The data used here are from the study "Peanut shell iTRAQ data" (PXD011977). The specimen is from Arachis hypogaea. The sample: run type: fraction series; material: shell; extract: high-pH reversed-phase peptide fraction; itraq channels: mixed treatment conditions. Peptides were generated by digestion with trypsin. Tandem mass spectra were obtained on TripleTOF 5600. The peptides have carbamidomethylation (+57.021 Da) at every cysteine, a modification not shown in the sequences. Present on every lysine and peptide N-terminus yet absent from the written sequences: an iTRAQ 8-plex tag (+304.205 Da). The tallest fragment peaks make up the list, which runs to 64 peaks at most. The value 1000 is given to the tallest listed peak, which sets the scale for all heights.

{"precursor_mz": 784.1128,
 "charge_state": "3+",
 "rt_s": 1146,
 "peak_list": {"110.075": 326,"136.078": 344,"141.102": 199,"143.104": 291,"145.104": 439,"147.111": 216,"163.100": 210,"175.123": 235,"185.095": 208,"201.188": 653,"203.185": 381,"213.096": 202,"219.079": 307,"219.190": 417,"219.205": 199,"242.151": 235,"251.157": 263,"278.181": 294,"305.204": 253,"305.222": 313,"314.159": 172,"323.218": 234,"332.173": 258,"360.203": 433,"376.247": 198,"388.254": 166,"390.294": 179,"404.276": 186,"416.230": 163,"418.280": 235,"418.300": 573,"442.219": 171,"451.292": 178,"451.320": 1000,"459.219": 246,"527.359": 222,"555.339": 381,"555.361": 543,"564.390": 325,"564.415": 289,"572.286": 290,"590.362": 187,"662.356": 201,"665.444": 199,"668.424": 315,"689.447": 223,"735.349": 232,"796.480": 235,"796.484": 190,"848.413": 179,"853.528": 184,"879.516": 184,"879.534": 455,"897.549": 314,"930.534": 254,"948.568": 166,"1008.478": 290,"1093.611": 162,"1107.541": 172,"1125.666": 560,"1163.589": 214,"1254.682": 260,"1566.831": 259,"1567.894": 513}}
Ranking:
* IHLQTLDESTENTIK, 99%
Formula: C88[13C]14H172N26[15N]2O34
Monoisotopic mass: 2349.3001 Da
Bond coverage: 8 of 14
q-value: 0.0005
Observed mass: 2349.317 Da
Stretches of unproven order: L3-Q4, L6-D7, S9-N12, T13-I14
Ions assigned: 451.320 [y1], 665.444 [y3], 418.300 [b1], 555.361 [b2], 278.181 [b2^2], 796.484 [b4], 897.549 [b5], 1125.666 [b7], 1254.682 [b8], 879.534 [b5-H2O], 662.356 [b9-H2O^2], 390.294 [a1], 527.359 [a2]